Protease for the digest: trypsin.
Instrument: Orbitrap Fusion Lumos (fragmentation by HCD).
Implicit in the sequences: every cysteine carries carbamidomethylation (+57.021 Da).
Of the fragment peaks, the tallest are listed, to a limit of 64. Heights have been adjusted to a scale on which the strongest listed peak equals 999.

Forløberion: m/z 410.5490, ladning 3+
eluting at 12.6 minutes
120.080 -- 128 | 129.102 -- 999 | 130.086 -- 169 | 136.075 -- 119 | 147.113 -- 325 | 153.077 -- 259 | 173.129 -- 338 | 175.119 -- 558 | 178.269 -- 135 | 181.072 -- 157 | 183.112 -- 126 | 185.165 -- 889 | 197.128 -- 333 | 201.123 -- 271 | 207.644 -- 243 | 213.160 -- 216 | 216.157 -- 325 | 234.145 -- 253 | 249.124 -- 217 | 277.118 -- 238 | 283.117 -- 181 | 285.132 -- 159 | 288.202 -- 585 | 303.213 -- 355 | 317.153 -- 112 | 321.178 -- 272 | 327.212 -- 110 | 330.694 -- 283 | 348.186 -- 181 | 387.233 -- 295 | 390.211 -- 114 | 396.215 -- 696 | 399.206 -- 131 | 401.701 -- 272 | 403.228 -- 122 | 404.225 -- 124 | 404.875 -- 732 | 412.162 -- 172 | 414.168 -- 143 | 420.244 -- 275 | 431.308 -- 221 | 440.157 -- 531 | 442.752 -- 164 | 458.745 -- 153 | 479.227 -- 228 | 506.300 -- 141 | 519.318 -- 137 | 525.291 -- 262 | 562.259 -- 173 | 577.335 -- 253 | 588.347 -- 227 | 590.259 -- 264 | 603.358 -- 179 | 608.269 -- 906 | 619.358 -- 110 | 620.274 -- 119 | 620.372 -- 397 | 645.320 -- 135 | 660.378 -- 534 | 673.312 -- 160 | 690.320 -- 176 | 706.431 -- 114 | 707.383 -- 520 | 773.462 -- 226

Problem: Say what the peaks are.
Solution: y1 +R = 175.119, y2 +K = 303.213, y3 +K = 431.308, y3^2 = 216.157, y5 +GD = 603.358, y6 +G = 660.378, y6^2 = 330.694, y7 +L = 773.462, y7^2 = 387.233, y9^2 +FE = 525.291, b1 +(carb)-H = 181.072, y3-NH3^2 = 207.644, y8-H2O^2 = 442.752, a1 = 153.077, prec-NH3^3 = 404.875, immonium F = 120.080

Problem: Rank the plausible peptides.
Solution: (carb)-HFELGGDKKR, very likely, 90%

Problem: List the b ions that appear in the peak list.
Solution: b1.

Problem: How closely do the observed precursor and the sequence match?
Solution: The deviation from the calculated m/z of 410.5510 is -5.0 ppm.

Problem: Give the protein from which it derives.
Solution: Large ribosomal subunit protein eL42 (Rpl36a, P83882), residues 90 to 99; it is shared, with other genes numbering 1.